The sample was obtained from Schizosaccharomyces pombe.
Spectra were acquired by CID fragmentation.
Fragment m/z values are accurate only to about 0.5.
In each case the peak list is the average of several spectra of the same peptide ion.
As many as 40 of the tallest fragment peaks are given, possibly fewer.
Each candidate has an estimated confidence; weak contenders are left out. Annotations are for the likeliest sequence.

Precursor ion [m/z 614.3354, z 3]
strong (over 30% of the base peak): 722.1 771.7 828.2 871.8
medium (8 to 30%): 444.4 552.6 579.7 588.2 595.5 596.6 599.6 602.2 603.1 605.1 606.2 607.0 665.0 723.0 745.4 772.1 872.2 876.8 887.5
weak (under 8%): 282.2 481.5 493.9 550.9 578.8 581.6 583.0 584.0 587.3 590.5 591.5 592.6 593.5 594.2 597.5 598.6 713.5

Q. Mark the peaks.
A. 282.2 = b3-H2O | 444.4 = y7 2+ | 493.9 = y8 2+ | 550.9 = y9 2+ | 552.6 = y14 3+ | 581.6 = y15 3+ | 665.0 = y11 2+ | 722.1 = y12 2+ | 771.7 = y13 2+ | 828.2 = y14 2+ | 871.8 = y15 2+ | 887.5 = y7

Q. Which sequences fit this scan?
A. VSLVNVENVPNEPFKR [0.99]